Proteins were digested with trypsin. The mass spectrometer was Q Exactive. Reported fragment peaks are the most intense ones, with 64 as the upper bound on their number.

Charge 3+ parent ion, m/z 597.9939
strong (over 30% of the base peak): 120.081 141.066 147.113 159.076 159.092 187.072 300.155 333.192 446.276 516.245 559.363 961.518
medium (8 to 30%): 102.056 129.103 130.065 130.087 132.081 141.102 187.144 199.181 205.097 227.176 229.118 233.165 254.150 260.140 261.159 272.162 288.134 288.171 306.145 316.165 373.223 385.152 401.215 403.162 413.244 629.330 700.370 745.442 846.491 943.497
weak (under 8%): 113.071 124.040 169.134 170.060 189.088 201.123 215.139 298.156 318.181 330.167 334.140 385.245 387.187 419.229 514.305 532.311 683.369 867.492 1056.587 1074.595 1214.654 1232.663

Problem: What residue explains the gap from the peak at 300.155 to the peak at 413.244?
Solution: Difference 113.089, in line with leucine or isoleucine (L/I) (residue mass 113.084).

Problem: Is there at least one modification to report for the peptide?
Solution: Nope.

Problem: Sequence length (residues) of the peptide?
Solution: 15 residues in total.

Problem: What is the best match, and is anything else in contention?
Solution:
1. GELLFGTIDTWLIWK | secure

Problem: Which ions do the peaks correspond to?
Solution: Imm-E = 102.056 | Imm-F = 120.081 | y1-H2O = 129.103 | y1-NH3 = 130.087 | y1 = 147.113 | a2 = 159.076 | Imm-W = 159.092 | b2 = 187.072 | TI-CO internal = 187.144 | LL-CO internal = 199.181 | ID-CO internal = 201.123 | FG internal = 205.097 | TI internal = 215.139 | LL internal = 227.176 | ID internal = 229.118 | LF-CO internal = 233.165 | TW-CO internal = 260.140 | LF internal = 261.159 | a3 = 272.162 | TW internal = 288.134 | b3 = 300.155 | FGT internal = 306.145 | y2-NH3 = 316.165 | LFG internal = 318.181 | TID internal = 330.167 | y2 = 333.192 | y5^2 = 373.223 | DTW-H2O internal = 385.152 | a4 = 385.245 | GTID internal = 387.187 | DTW internal = 403.162 | b4 = 413.244 | LFGT internal = 419.229 | y3 = 446.276 | TWLI internal = 514.305 | IDTW internal = 516.245 | y4 = 559.363 | b7-H2O = 700.370 | y5 = 745.442 | y6 = 846.491 | y7-H2O = 943.497 | y7 = 961.518 | y8-H2O = 1056.587 | y8 = 1074.595 | y10-H2O = 1214.654 | y10 = 1232.663

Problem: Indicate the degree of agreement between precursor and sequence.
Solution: The error is -0.5 ppm, given a calculated m/z of 597.9942.